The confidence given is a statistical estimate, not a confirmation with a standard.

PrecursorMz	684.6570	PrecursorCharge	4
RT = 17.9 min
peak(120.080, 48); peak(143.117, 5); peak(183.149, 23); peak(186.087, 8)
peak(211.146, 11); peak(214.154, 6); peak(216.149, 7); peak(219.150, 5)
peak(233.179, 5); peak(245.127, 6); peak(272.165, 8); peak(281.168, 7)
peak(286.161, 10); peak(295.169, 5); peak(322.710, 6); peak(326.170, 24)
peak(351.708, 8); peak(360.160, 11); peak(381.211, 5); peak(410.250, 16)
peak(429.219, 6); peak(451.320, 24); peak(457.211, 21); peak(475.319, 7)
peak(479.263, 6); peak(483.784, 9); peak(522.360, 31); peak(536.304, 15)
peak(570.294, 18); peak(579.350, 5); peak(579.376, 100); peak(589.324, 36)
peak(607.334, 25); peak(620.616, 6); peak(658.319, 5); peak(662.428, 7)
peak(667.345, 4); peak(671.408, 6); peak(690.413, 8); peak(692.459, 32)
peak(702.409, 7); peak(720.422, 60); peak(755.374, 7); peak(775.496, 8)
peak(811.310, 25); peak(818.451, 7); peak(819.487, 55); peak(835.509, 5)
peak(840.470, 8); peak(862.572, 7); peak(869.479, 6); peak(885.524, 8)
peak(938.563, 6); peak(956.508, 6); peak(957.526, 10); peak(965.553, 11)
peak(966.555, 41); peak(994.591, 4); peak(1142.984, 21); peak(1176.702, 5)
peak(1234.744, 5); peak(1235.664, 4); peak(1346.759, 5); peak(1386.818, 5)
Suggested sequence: [TMTpro]-NSTIVFPLPIDMLQGIIGAK[TMTpro]
Match probability: 99%
Modified residues: a TMTpro tag on the N-terminus and a TMTpro tag on K20
Elemental formula: C114[13C]14H213N25[15N]4O33S
Calculated mass: 2734.5952 Da
Error: +1.3 ppm
Share of listed intensity explained: 66%
Protein: Stomatin (STOM, P27105)
Organism: Homo sapiens
Order not fixed by the main ion series: N1-T3, P7-L8, P9-I10, M12-Q14, G15-I16
What each peak is:
ion	m/z
F immonium	120.080
internal QG	186.087
internal FP	245.127
internal PID	326.170
internal IDM	360.160
y1	451.320
internal PIDM	457.211
y2	522.360
internal PLPID	536.304
internal PIDML	570.294
a3	579.350
y3	579.376
b3-H2O	589.324
b3	607.334
internal PLPIDM	667.345
y4	692.459
b4-H2O	702.409
b4	720.422
b5	819.487
y6	862.572
y14(2+)	885.524
a6	938.563
b6	966.555
b8	1176.702
y9	1234.744
b10	1386.818

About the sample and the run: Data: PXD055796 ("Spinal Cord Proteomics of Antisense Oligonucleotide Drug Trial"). The analysed material came from Homo sapiens. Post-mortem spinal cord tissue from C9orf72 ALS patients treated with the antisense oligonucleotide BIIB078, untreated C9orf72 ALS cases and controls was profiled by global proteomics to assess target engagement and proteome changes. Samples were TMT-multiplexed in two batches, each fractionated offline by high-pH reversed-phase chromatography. The sample: run type: fraction series; material: spinal cord tissue; extract: high-pH reversed-phase peptide fraction; fraction: 62. Digestion enzyme: trypsin. Run on Orbitrap Astral, fragmented with HCD.